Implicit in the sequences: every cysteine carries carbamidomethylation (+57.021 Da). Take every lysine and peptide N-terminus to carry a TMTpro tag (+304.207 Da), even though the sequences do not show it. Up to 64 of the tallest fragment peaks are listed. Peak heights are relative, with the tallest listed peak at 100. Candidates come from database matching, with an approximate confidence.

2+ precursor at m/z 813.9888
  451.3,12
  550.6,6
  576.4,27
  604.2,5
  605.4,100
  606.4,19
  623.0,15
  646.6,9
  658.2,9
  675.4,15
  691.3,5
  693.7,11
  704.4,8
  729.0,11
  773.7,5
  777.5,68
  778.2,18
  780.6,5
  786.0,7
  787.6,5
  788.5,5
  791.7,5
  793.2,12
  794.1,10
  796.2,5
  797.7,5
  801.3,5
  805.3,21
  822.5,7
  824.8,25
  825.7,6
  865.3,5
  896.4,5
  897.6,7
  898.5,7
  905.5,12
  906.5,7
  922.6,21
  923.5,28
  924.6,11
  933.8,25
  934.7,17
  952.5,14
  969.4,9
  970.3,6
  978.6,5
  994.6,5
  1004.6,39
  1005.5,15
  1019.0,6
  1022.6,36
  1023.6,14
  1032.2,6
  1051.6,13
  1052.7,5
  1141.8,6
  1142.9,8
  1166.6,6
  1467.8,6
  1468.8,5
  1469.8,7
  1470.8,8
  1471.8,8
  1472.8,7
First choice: GVDVFTVPGK 99%
Chemical formula: C63[13C]14H125N13[15N]4O20
Mass error: -0.5 ppm
Share of listed intensity explained: 48%
Bond coverage: 7 of 9
Protein match: Bifunctional ligase/repressor BirA (birA, P06709)
Protein positions: 47-56
Protein's organism: Escherichia coli
Measured neutral mass: 1625.963 Da
Order not shown by the fragments: G1-V2, P8-G9
Peak identities: 451.3 [y1]; 576.4 [b3]; 605.4 [y3]; 606.4 [y3 iso1]; 675.4 [b4]; 704.4 [y4]; 805.3 [precursor-H2O++]; 822.5 [b5]; 905.5 [b6-H2O]; 923.5 [b6]; 924.6 [b6 iso1]; 952.5 [y6]; 994.6 [a7]; 1004.6 [b7-H2O]; 1005.5 [b7-H2O iso1]; 1022.6 [b7]; 1023.6 [b7 iso1]; 1051.6 [y7]; 1052.7 [y7 iso1]; 1166.6 [y8]

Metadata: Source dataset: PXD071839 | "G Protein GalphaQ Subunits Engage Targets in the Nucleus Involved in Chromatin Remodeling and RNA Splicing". The sample derives from Homo sapiens. Experimental condition: strain: HEK293A; material: cells; extract: streptavidin pulldown of biotinylated proteins; multiplexed conditions: Galphaq(Q209L)-TurboID, Galphaq(wild type)-TurboID, TurboID-CaaX control. Protease for the digest: trypsin. Fragmentation: CID; instrument: Orbitrap Fusion. MS2 resolution: low (0.5 m/z tolerance).